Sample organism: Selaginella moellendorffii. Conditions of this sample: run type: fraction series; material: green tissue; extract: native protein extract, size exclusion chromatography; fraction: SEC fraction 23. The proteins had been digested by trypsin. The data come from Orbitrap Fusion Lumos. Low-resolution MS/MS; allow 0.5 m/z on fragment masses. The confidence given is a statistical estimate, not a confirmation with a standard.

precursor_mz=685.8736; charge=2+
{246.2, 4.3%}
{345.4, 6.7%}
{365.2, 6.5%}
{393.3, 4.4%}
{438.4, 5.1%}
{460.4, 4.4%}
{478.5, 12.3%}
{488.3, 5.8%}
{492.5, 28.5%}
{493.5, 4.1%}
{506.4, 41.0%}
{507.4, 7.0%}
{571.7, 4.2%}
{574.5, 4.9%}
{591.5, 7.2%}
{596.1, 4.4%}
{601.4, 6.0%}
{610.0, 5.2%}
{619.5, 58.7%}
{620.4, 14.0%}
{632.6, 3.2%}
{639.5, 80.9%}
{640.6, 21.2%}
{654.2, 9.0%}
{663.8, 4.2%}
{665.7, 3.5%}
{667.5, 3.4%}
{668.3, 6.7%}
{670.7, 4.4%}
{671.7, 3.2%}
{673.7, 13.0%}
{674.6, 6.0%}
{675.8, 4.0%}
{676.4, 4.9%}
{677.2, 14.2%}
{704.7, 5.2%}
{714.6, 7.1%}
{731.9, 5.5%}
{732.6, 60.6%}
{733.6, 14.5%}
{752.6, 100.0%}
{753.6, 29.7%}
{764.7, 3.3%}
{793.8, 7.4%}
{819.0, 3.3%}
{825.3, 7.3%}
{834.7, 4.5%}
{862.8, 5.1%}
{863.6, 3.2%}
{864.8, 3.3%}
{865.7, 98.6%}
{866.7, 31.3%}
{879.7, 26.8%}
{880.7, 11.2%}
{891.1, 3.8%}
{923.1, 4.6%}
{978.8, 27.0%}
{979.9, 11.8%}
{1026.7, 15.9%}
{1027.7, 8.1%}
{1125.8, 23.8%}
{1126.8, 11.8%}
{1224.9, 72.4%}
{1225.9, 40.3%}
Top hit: GGDYLILFM(+15.99)VVK (confident)
PTMs: oxidation on M9 | Molecular formula: C65H103N13O17S | Calculated monoisotopic mass: 1369.7316 Da | Precursor error: +0.8 ppm | Intensity explained: 85% | Backbone bonds with an ion: 8 of 11 | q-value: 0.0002 | Source protein: UspA domain-containing protein (SELMODRAFT_155902, D8RRV6) | Protein positions: 33-44 | Observed mass: 1369.733 Da
What each peak is:
345.4,y3
365.2,a4
393.3,b4
478.5,a5
492.5,y4
493.5,y4+i
506.4,b5
507.4,b5+i
591.5,a6
601.4,b6-H2O
619.5,b6
620.4,b6+i
639.5,y5
640.6,y5+i
677.2,p-H2O(2+)
704.7,a7
714.6,b7-H2O
732.6,b7
733.6,b7+i
752.6,y6
753.6,y6+i
865.7,y7
866.7,y7+i
879.7,b8
880.7,b8+i
978.8,y8
979.9,y8+i
1026.7,b9
1027.7,b9+i
1125.8,b10
1126.8,b10+i
1224.9,b11
1225.9,b11+i